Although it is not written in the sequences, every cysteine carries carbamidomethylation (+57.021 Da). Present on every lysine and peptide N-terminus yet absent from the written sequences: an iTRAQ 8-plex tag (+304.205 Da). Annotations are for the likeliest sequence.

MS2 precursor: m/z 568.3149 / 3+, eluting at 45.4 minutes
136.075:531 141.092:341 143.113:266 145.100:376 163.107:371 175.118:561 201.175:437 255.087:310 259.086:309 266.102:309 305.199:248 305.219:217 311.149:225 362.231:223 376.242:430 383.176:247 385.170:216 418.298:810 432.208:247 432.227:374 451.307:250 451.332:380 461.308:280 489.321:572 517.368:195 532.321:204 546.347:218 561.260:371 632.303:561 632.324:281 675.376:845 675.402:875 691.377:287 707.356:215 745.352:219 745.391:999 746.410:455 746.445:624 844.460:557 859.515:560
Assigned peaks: 175.118 = y1, 305.219 = cleaved tag, 418.298 = b1, 432.227 = y4, 489.321 = b2, 561.260 = y5, 632.303 = y6, 675.402 = b4, 745.391 = y7, 746.445 = b5, 844.460 = y8, 859.515 = b6
Best candidate: LAADAIVLAEGAER (confidence 99%)
Formula: C67[13C]7H127N20[15N]O24
Calculated monoisotopic mass: 1701.9568 Da
Mass error: -19.9 ppm
Intensity explained: 44%
Bonds covered: 10 of 13
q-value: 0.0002
Residues the ladder does not order: A3-D4, G11-E13

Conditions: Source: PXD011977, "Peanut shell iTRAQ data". The sample was sourced from Arachis hypogaea. Conditions of this sample: run type: fraction series; material: shell; extract: high-pH reversed-phase peptide fraction; itraq channels: mixed treatment conditions. Proteins were subjected to digestion with trypsin. Instrument | TripleTOF 5600.